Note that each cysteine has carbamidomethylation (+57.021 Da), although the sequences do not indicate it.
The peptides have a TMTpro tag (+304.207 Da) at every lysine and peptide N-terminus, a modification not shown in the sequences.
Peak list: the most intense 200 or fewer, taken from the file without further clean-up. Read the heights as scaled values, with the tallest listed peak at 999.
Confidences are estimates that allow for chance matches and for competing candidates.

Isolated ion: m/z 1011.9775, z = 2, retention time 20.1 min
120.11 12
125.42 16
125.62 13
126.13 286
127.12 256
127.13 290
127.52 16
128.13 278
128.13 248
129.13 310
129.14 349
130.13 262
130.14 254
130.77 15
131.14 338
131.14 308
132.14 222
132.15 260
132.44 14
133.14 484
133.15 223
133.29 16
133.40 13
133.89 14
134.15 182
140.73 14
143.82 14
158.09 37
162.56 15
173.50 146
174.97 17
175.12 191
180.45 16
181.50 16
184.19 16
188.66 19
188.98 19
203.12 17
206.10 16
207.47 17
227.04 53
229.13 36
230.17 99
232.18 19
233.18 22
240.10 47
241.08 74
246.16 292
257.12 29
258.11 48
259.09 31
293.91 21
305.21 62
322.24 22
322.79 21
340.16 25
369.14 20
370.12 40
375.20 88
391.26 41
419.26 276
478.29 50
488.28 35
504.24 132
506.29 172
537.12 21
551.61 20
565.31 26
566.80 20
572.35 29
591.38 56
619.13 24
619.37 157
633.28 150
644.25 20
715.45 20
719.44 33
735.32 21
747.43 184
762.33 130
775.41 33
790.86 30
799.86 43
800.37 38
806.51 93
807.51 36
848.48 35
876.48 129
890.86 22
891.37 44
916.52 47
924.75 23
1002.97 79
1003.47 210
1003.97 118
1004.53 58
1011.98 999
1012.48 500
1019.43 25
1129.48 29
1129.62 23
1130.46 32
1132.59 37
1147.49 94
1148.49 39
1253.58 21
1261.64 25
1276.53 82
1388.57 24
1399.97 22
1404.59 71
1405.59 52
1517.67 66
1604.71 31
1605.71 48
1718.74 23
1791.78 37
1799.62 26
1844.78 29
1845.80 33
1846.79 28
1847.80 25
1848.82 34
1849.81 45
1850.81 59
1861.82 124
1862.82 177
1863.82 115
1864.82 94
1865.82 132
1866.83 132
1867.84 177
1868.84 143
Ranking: {"NSLQEQQEEEEEAR": 0.99}
Elemental formula: C75[13C]7H132N22[15N]2O35; Monoisotopic mass: 2021.9462 Da; Mass error: -2.9 ppm; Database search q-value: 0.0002; Taxon: Rattus norvegicus
Interpreted peaks:
| m/z | ion |
|---|---|
| 126.13 | tag reporter |
| 127.12 | tag reporter |
| 127.13 | tag reporter |
| 128.13 | tag reporter |
| 128.13 | tag reporter |
| 129.13 | tag reporter |
| 129.14 | tag reporter |
| 130.13 | tag reporter |
| 130.14 | tag reporter |
| 131.14 | tag reporter |
| 131.14 | tag reporter |
| 132.14 | tag reporter |
| 132.15 | tag reporter |
| 133.14 | tag reporter |
| 133.15 | tag reporter |
| 134.15 | tag reporter |
| 158.09 | y(1)-NH3 |
| 175.12 | y(1) |
| 229.13 | y(2)-NH3 |
| 240.10 | int QE-H2O |
| 241.08 | int EE-H2O |
| 246.16 | y(2) |
| 257.12 | int QQ |
| 258.11 | int QE |
| 259.09 | int EE |
| 305.21 | whole tag |
| 375.20 | y(3) |
| 391.26 | a(1) |
| 419.26 | b(1) |
| 478.29 | a(2) |
| 488.28 | b(2)-H2O |
| 504.24 | y(4) |
| 506.29 | b(2) |
| 591.38 | a(3) |
| 619.37 | b(3) |
| 633.28 | y(5) |
| 719.44 | a(4) |
| 747.43 | b(4) |
| 762.33 | y(6) |
| 848.48 | a(5) |
| 876.48 | b(5) |
| 891.37 | y(7) |
| 1002.97 | parent-H2O^2 |
| 1003.47 | parent-NH3^2 |
| 1003.97 | parent-NH3^2 iso1 |
| 1004.53 | b(6) |
| 1011.98 | parent^2 |
| 1012.48 | parent^2 iso1 |
| 1019.43 | y(8) |
| 1129.48 | y(9)-H2O |
| 1130.46 | y(9)-NH3 |
| 1132.59 | b(7) |
| 1147.49 | y(9) |
| 1148.49 | y(9) iso1 |
| 1261.64 | b(8) |
| 1276.53 | y(10) |
| 1404.59 | y(11) |
| 1405.59 | y(11) iso1 |
| 1517.67 | y(12) |
| 1604.71 | y(13) |
| 1605.71 | y(13) iso1 |

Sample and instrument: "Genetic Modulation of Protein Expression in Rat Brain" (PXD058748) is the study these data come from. The sample comes from Rattus norvegicus. Conditions of this sample: material: whole brain. Digestion protease: trypsin. For these measurements the instrument was Orbitrap Fusion and fragmentation was done by HCD.